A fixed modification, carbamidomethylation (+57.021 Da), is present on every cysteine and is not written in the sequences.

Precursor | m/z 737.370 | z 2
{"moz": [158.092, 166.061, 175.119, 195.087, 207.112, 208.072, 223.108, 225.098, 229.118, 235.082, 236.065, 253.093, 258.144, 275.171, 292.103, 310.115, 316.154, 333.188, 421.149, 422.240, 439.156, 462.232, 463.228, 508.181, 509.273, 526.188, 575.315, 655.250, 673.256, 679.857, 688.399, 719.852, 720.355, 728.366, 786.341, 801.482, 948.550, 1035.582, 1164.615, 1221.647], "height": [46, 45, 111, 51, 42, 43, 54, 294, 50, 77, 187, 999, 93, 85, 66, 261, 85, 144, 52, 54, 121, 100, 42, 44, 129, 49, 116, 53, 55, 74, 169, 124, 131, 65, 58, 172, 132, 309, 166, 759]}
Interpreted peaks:
175.119,y1 +R
333.188,y3 +TG
462.232,y4 +E
575.315,y5 +L
688.399,y6 +L
801.482,y7 +L
948.550,y8 +F
1035.582,y9 +S
1164.615,y10 +E
1221.647,y11 +G
679.857,y12(2+) +H
253.093,b2 +DH
310.115,b3 +G
439.156,b4 +E
526.188,b5 +S
673.256,b6 +F
786.341,b7 +L
158.092,y1-17
235.082,b2-18
292.103,b3-18
421.149,b4-18
508.181,b5-18
655.250,b6-18
225.098,a2
728.366,p-18(2+)
195.087,int. HG
Proposed sequence: DHGESFLLLETGR
Match confidence: 0.99
Other possibilities: none in contention
Modifications: none
Calculated monoisotopic mass: 1472.7260 Da
Matched intensity: 80%
Order taken from the database: T11-G12

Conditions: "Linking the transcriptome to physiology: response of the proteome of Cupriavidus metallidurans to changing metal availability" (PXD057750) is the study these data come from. Organism: Cupriavidus metallidurans CH34. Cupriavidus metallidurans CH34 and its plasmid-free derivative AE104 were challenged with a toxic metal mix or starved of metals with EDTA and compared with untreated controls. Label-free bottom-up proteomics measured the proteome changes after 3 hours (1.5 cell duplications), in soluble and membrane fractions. The enzyme used for digestion was trypsin. Instrument used: Orbitrap Exploris 480. Fragmentation used: HCD.